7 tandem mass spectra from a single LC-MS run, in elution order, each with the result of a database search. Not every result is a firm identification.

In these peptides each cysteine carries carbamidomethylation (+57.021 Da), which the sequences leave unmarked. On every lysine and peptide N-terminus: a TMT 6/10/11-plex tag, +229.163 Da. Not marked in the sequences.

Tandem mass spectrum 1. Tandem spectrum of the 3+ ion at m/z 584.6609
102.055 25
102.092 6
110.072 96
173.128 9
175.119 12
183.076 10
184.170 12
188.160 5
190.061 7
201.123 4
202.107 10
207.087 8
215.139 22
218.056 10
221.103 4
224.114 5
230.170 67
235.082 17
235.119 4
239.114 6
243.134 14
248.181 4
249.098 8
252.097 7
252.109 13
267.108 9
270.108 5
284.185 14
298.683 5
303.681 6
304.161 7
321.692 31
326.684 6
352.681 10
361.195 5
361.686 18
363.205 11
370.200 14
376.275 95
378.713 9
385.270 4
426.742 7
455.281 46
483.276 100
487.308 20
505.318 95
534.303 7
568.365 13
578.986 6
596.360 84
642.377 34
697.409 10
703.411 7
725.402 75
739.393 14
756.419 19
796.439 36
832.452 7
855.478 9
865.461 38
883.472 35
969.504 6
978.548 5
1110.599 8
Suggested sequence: D[-18.0106]GVIEASINHEK (0.85); or anything else (0.15)
Formula: C71[13C]8H128N18[15N]2O24
Share of listed intensity explained: 82%
Assigned peaks:
102.055 25 immonium E
102.092 6 unassigned
110.072 96 immonium H
173.128 9 int(SI-CO)
175.119 12 unassigned
183.076 10 unassigned
184.170 12 unassigned
188.160 5 unassigned
190.061 7 unassigned
201.123 4 int(SI)
202.107 10 unassigned
207.087 8 unassigned
215.139 22 int(IE-CO)
218.056 10 unassigned
221.103 4 unassigned
224.114 5 int(NH-CO)
230.170 67 whole tag
235.082 17 unassigned
235.119 4 unassigned
239.114 6 int(HE-CO)
243.134 14 int(IE)
248.181 4 unassigned
249.098 8 int(HE-H2O)
252.097 7 unassigned
252.109 13 int(NH)
267.108 9 int(HE)
270.108 5 unassigned
284.185 14 unassigned
298.683 5 unassigned
303.681 6 unassigned
304.161 7 unassigned
321.692 31 y3²⁺
326.684 6 unassigned
352.681 10 unassigned
361.195 5 unassigned
361.686 18 unassigned
363.205 11 unassigned
370.200 14 y4-NH3²⁺
376.275 95 y1
378.713 9 y4²⁺
385.270 4 unassigned
426.742 7 y5-NH3²⁺
455.281 46 a3
483.276 100 b3
487.308 20 y2-H2O
505.318 95 y2
534.303 7 unassigned
568.365 13 a4
578.986 6 precursor-NH3³⁺
596.360 84 b4
642.377 34 y3
697.409 10 a5
703.411 7 unassigned
725.402 75 b5
739.393 14 y4-NH3
756.419 19 y4
796.439 36 b6
832.452 7 unassigned
855.478 9 a7
865.461 38 b7-H2O
883.472 35 b7
969.504 6 unassigned
978.548 5 b8-H2O
1110.599 8 b9

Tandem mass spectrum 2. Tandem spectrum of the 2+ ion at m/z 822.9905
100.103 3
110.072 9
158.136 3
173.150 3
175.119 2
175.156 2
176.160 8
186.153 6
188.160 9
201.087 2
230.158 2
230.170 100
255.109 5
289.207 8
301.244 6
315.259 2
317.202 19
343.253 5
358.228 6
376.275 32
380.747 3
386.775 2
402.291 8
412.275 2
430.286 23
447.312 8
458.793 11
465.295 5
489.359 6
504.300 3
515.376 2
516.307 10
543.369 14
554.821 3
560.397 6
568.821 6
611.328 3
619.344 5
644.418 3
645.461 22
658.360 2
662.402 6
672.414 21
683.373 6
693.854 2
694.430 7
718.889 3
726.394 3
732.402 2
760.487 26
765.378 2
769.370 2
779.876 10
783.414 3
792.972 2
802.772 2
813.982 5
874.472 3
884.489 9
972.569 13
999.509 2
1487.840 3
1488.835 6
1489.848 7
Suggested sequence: SLLEPDDRIK isolated at M+1 (0.99)
Formula: C67[13C]8H128N16[15N]2O22
Share of listed intensity explained: 60%
Assigned peaks:
100.103 3 unassigned
110.072 9 unassigned
158.136 3 unassigned
173.150 3 unassigned
175.119 2 unassigned
175.156 2 unassigned
176.160 8 unassigned
186.153 6 unassigned
188.160 9 unassigned
201.087 2 unassigned
230.158 2 unassigned
230.170 100 whole tag
255.109 5 unassigned
289.207 8 a1
301.244 6 unassigned
315.259 2 unassigned
317.202 19 b1
343.253 5 unassigned
358.228 6 unassigned
376.275 32 y1
380.747 3 unassigned
386.775 2 unassigned
402.291 8 a2
412.275 2 b2-H2O
430.286 23 b2
447.312 8 unassigned
458.793 11 unassigned
465.295 5 unassigned
489.359 6 y2
504.300 3 unassigned
515.376 2 a3
516.307 10 unassigned
543.369 14 b3
554.821 3 unassigned
560.397 6 unassigned
568.821 6 unassigned
611.328 3 unassigned
619.344 5 unassigned
644.418 3 a4
645.461 22 y3
658.360 2 unassigned
662.402 6 unassigned
672.414 21 b4
683.373 6 unassigned
693.854 2 unassigned
694.430 7 unassigned
718.889 3 unassigned
726.394 3 unassigned
732.402 2 unassigned
760.487 26 y4
765.378 2 unassigned
769.370 2 unassigned
779.876 10 unassigned
783.414 3 unassigned
792.972 2 unassigned
802.772 2 unassigned
813.982 5 precursor-NH3²⁺
874.472 3 unassigned
884.489 9 b6
972.569 13 y6
999.509 2 b7
1487.840 3 unassigned
1488.835 6 unassigned
1489.848 7 unassigned

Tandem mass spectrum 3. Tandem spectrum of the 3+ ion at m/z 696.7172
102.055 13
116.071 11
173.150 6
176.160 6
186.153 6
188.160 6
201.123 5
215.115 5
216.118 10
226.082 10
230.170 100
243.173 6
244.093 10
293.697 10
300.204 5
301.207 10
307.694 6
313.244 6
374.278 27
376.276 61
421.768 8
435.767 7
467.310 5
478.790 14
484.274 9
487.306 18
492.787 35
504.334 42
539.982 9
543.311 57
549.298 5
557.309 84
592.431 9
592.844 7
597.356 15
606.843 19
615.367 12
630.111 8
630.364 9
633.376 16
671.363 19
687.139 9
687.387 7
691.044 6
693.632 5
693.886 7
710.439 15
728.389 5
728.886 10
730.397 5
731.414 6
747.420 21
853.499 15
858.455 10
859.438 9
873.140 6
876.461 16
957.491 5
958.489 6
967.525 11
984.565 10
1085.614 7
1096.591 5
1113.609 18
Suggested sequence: VRELE[+14.0157]NEVENEQK (0.90)
Formula: C83[13C]8H152N22[15N]2O31
Share of listed intensity explained: 66%
Assigned peaks:
102.055 13 immonium E
116.071 11 unassigned
173.150 6 unassigned
176.160 6 unassigned
186.153 6 unassigned
188.160 6 unassigned
201.123 5 unassigned
215.115 5 unassigned
216.118 10 unassigned
226.082 10 int(NE-H2O)
230.170 100 whole tag
243.173 6 b2²⁺
244.093 10 int(NE)
293.697 10 unassigned
300.204 5 unassigned
301.207 10 unassigned
307.694 6 b3²⁺
313.244 6 unassigned
374.278 27 unassigned
376.276 61 y1
421.768 8 unassigned
435.767 7 b5²⁺
467.310 5 unassigned
478.790 14 unassigned
484.274 9 b6-NH3²⁺
487.306 18 y2-NH3
492.787 35 b6²⁺
504.334 42 y2
539.982 9 unassigned
543.311 57 unassigned
549.298 5 unassigned
557.309 84 b7²⁺
592.431 9 unassigned
592.844 7 unassigned
597.356 15 b3-NH3
606.843 19 b8²⁺
615.367 12 y3-H2O
630.111 8 unassigned
630.364 9 unassigned
633.376 16 y3
671.363 19 b9²⁺
687.139 9 unassigned
687.387 7 unassigned
691.044 6 precursor-NH3³⁺
693.632 5 unassigned
693.886 7 unassigned
710.439 15 b4-NH3
728.389 5 b10²⁺
728.886 10 unassigned
730.397 5 y4-NH3
731.414 6 unassigned
747.420 21 y4
853.499 15 b5-NH3
858.455 10 y5-H2O
859.438 9 y5-NH3
873.140 6 unassigned
876.461 16 y5
957.491 5 unassigned
958.489 6 unassigned
967.525 11 unassigned
984.565 10 b6
1085.614 7 a7
1096.591 5 b7-NH3
1113.609 18 b7

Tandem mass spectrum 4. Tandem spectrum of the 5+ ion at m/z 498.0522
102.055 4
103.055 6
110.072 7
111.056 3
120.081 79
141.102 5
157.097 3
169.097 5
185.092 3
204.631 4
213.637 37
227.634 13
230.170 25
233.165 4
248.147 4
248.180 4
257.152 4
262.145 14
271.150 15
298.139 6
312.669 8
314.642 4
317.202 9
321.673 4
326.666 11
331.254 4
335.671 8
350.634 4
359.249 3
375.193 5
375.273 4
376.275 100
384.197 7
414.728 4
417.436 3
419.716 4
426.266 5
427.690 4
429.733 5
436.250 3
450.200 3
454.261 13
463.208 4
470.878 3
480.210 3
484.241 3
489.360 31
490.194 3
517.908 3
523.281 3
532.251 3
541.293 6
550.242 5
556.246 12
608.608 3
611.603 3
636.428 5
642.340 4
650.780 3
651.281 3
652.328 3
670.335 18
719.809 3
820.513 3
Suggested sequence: SHSEPAEFSAQLDPSFIK with a calcium ion in place of two protons (+37.947 Da); the site is not settled (0.90)
Assigned peaks:
102.055 4 immonium E
103.055 6 unassigned
110.072 7 immonium H
111.056 3 unassigned
120.081 79 immonium F
141.102 5 int(PA-CO)
157.097 3 int(PS-CO)
169.097 5 int(PA)
185.092 3 int(PS)
204.631 4 unassigned
213.637 37 unassigned
227.634 13 b2²⁺
230.170 25 whole tag
233.165 4 unassigned
248.147 4 unassigned
248.180 4 unassigned
257.152 4 unassigned
262.145 14 b3-H2O²⁺
271.150 15 b3²⁺
298.139 6 int(EPA)
312.669 8 unassigned
314.642 4 unassigned
317.202 9 b1
321.673 4 unassigned
326.666 11 b4-H2O²⁺
331.254 4 unassigned
335.671 8 b4²⁺
350.634 4 unassigned
359.249 3 y1-NH3
375.193 5 b5-H2O²⁺
375.273 4 unassigned
376.275 100 y1
384.197 7 b5²⁺
414.728 4 unassigned
417.436 3 unassigned
419.716 4 b6²⁺
426.266 5 a2
427.690 4 unassigned
429.733 5 unassigned
436.250 3 b2-H2O
450.200 3 unassigned
454.261 13 b2
463.208 4 unassigned
470.878 3 unassigned
480.210 3 unassigned
484.241 3 unassigned
489.360 31 y2
490.194 3 unassigned
517.908 3 unassigned
523.281 3 b3-H2O
532.251 3 unassigned
541.293 6 b3
550.242 5 unassigned
556.246 12 unassigned
608.608 3 unassigned
611.603 3 unassigned
636.428 5 y3
642.340 4 a4
650.780 3 unassigned
651.281 3 unassigned
652.328 3 b4-H2O
670.335 18 b4
719.809 3 b11²⁺
820.513 3 y5

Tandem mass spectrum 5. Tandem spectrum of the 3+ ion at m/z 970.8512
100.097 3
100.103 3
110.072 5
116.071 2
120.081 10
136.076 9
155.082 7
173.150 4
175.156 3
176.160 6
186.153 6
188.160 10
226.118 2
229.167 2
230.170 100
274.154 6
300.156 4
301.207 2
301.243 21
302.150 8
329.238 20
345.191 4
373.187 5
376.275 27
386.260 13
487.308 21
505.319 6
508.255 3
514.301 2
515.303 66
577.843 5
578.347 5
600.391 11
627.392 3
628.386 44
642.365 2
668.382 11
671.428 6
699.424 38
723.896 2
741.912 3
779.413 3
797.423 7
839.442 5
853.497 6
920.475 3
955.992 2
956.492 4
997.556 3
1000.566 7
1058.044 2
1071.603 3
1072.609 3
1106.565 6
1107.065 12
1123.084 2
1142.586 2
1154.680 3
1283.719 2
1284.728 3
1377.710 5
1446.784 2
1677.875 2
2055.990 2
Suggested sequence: VGEIAPGFAYSE[+14.0157]YEKEYEK (0.85); or anything else (0.15)
Formula: C127[13C]12H207N24[15N]3O40
Share of listed intensity explained: 85%
Assigned peaks:
100.097 3 unassigned
100.103 3 unassigned
110.072 5 unassigned
116.071 2 unassigned
120.081 10 immonium F
136.076 9 immonium Y
155.082 7 int(PG)
173.150 4 unassigned
175.156 3 unassigned
176.160 6 unassigned
186.153 6 unassigned
188.160 10 unassigned
226.118 2 int(APG)
229.167 2 unassigned
230.170 100 whole tag
274.154 6 unassigned
300.156 4 int(GEI)
301.207 2 unassigned
301.243 21 a1
302.150 8 int(PGF)
329.238 20 b1
345.191 4 unassigned
373.187 5 int(APGF)
376.275 27 y1
386.260 13 b2
487.308 21 a3
505.319 6 y2
508.255 3 unassigned
514.301 2 unassigned
515.303 66 b3
577.843 5 y5²⁺
578.347 5 y5²⁺ isotope
600.391 11 a4
627.392 3 unassigned
628.386 44 b4
642.365 2 y6²⁺
668.382 11 y3
671.428 6 a5
699.424 38 b5
723.896 2 y7²⁺
741.912 3 unassigned
779.413 3 y4-H2O
797.423 7 y4
839.442 5 unassigned
853.497 6 b7
920.475 3 y10²⁺
955.992 2 y11²⁺
956.492 4 y11²⁺ isotope
997.556 3 unassigned
1000.566 7 b8
1058.044 2 y13²⁺
1071.603 3 b9
1072.609 3 b9 isotope
1106.565 6 y14²⁺
1107.065 12 y14²⁺ isotope
1123.084 2 unassigned
1142.586 2 unassigned
1154.680 3 y5
1283.719 2 y6
1284.728 3 y6 isotope
1377.710 5 unassigned
1446.784 2 y7
1677.875 2 unassigned
2055.990 2 unassigned

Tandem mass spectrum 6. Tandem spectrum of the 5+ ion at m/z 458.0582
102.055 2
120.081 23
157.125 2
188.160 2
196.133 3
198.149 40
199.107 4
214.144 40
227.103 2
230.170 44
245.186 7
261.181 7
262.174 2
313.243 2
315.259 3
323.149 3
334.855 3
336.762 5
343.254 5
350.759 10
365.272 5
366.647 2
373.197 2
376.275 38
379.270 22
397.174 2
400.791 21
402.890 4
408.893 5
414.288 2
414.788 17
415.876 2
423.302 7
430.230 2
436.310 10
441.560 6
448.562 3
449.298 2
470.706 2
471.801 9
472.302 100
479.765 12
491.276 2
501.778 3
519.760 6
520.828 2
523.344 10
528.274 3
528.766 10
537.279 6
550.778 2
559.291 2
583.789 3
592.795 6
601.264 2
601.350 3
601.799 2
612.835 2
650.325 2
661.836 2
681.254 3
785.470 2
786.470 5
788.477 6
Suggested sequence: LKGADPEDVITGAFK, carrying a calcium ion in place of two protons (+37.947 Da) at an undetermined site (0.90)
Assigned peaks:
102.055 2 immonium E
120.081 23 immonium F
157.125 2 unassigned
188.160 2 unassigned
196.133 3 unassigned
198.149 40 unassigned
199.107 4 int(PE-CO)
214.144 40 unassigned
227.103 2 int(PE)
230.170 44 whole tag
245.186 7 unassigned
261.181 7 unassigned
262.174 2 y2²⁺
313.243 2 unassigned
315.259 3 a1
323.149 3 unassigned
334.855 3 unassigned
336.762 5 unassigned
343.254 5 b1
350.759 10 b2²⁺
365.272 5 unassigned
366.647 2 unassigned
373.197 2 unassigned
376.275 38 y1
379.270 22 b3²⁺
397.174 2 unassigned
400.791 21 unassigned
402.890 4 unassigned
408.893 5 unassigned
414.288 2 unassigned
414.788 17 b4²⁺
415.876 2 unassigned
423.302 7 unassigned
430.230 2 unassigned
436.310 10 unassigned
441.560 6 unassigned
448.562 3 unassigned
449.298 2 unassigned
470.706 2 unassigned
471.801 9 unassigned
472.302 100 b5²⁺
479.765 12 unassigned
491.276 2 unassigned
501.778 3 unassigned
519.760 6 unassigned
520.828 2 b6²⁺
523.344 10 y2
528.274 3 unassigned
528.766 10 unassigned
537.279 6 unassigned
550.778 2 y8-NH3²⁺
559.291 2 y8²⁺
583.789 3 unassigned
592.795 6 unassigned
601.264 2 unassigned
601.350 3 int(KGAD)
601.799 2 unassigned
612.835 2 unassigned
650.325 2 unassigned
661.836 2 b8²⁺
681.254 3 unassigned
785.470 2 unassigned
786.470 5 unassigned
788.477 6 unassigned

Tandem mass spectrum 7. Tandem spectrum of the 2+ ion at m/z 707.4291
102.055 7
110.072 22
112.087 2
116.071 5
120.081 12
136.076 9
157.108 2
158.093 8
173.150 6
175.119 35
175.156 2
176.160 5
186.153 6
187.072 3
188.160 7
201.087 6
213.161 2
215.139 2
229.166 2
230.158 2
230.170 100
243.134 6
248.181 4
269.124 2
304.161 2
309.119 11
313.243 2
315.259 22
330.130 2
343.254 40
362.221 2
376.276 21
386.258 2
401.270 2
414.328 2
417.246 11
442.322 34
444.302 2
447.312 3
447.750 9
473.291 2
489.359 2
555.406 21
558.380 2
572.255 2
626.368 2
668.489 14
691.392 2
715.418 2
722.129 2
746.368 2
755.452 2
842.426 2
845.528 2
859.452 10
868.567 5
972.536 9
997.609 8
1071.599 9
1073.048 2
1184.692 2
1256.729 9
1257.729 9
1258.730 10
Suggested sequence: LVILE[+14.0157]GELER (0.80); or LVILEGE[+14.0157]LER (0.05)
Assigned peaks (first sequence):
102.055 7 immonium E
110.072 22 unassigned
112.087 2 immonium R-NH3
116.071 5 unassigned
120.081 12 unassigned
136.076 9 unassigned
157.108 2 y1-H2O
158.093 8 y1-NH3
173.150 6 unassigned
175.119 35 y1
175.156 2 unassigned
176.160 5 unassigned
186.153 6 unassigned
187.072 3 int(GE)
188.160 7 unassigned
201.087 6 int(E[+14.0157]G)
213.161 2 int(VI)
215.139 2 int(EL-CO)
229.166 2 unassigned
230.158 2 unassigned
230.170 100 whole tag
243.134 6 int(EL)
248.181 4 unassigned
269.124 2 unassigned
304.161 2 y2
309.119 11 unassigned
313.243 2 unassigned
315.259 22 a1
330.130 2 int(E[+14.0157]GE)
343.254 40 b1
362.221 2 unassigned
376.276 21 unassigned
386.258 2 unassigned
401.270 2 unassigned
414.328 2 a2
417.246 11 y3
442.322 34 b2
444.302 2 unassigned
447.312 3 unassigned
447.750 9 unassigned
473.291 2 unassigned
489.359 2 unassigned
555.406 21 b3
558.380 2 unassigned
572.255 2 unassigned
626.368 2 unassigned
668.489 14 b4
691.392 2 unassigned
715.418 2 unassigned
722.129 2 unassigned
746.368 2 y6
755.452 2 unassigned
842.426 2 y7-NH3
845.528 2 unassigned
859.452 10 y7
868.567 5 b6
972.536 9 y8
997.609 8 b7
1071.599 9 y9
1073.048 2 unassigned
1184.692 2 unassigned
1256.729 9 unassigned
1257.729 9 unassigned
1258.730 10 unassigned

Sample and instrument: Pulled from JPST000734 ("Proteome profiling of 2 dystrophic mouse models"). The sample was sourced from Mus musculus. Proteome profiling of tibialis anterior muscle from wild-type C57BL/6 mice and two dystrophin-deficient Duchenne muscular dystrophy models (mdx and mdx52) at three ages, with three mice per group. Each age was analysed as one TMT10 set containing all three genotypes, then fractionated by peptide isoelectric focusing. Experimental condition: strain: C57BL/6 background; material: tibialis anterior muscle; health: mixed: healthy and Duchenne muscular dystrophy models; multiplexed genotypes: wild type, mdx, mdx52 (3 mice each); fraction: IEF fraction 56. Digest: trypsin. Instrument: Q Exactive; fragmentation: HCD.